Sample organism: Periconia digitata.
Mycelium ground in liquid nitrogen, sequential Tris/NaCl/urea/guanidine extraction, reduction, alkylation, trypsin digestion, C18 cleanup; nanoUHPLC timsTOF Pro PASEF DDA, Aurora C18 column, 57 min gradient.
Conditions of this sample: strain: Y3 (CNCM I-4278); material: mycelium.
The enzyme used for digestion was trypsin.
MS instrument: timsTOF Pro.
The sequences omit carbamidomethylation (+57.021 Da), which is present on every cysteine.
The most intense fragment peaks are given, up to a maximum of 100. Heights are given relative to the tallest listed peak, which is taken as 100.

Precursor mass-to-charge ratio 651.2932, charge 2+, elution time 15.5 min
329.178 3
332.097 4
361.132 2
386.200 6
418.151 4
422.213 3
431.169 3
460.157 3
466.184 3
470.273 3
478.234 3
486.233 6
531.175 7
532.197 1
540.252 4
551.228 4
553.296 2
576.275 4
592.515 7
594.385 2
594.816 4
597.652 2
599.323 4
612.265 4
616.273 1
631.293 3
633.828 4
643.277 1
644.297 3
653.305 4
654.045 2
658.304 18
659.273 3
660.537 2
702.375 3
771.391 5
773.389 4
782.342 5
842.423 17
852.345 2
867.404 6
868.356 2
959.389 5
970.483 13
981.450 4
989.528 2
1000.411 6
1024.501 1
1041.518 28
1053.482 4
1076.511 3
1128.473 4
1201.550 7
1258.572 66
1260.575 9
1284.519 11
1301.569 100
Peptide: (+43.01)-GCAQALHSMGAR
Confidence in the match: 80%
Marked peaks: parent = 1301.569 | y10 = 1041.518 | y6 = 658.304 | y8 = 842.423 | y9 = 970.483 | y11 = 1201.550 | y7^2 = 386.200 | y7 = 771.391 | b3 = 332.097 | int CAQA = 431.169 | b4 = 460.157 | b8 = 868.356 | y10-NH3 = 1024.501